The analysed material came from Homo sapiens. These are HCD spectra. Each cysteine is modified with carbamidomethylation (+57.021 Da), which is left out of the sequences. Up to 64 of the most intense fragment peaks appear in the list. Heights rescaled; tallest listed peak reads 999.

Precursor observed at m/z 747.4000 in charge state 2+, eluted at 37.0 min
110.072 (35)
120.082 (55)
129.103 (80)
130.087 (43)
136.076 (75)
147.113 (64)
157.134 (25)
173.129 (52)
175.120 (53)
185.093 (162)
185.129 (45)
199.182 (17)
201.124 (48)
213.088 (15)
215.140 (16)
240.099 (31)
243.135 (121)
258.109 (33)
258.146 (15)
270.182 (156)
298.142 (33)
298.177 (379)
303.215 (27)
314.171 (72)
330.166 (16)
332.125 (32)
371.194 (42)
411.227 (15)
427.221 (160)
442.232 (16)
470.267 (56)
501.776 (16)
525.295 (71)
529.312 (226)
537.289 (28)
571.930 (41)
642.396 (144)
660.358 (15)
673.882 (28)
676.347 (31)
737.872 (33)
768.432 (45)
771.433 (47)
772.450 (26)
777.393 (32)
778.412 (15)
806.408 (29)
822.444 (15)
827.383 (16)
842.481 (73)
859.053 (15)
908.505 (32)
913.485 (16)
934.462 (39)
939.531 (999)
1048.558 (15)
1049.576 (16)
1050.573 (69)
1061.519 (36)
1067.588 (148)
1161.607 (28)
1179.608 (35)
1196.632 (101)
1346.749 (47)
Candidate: [Acetyl]-AALEQPAELPASVR
Posterior probability: 90%
Runners-up: -
Chemical formula: C65H108N18O22 | Theoretical neutral mass: 1492.7886 Da | From protein: DNA repair protein complementing XP-A cells (XPA, P23025) | Residues: 12-25 | Organism: Homo sapiens | Observed mass: 1492.785 Da | Order taken from the database: A1-A2, P10-V13
Explained peaks: y9 (939.53) | b3 (298.18) | y5 (529.31) | b2 (185.09) | b4 (427.22) | a3 (270.18) | y10 (1067.59) | y6 (642.40) | int. LE (243.14) | y11 (1196.63) | y8 (842.48) | int. ALE (314.17) | y10-H2O(2+) (525.30) | y9(2+) (470.27) | y1 (175.12) | y7 (771.43) | int. AL (185.13) | int. LEQ (371.19) | y11-NH3 (1179.61) | int. PAE (298.14) | int. EQ (258.11) | int. EQ-H2O (240.10) | int. AL-CO (157.13) | y10-H2O (1049.58) | int. LE-CO (215.14) | int. ALEQ (442.23) | int. PAEL (411.23) | int. ASV (258.15)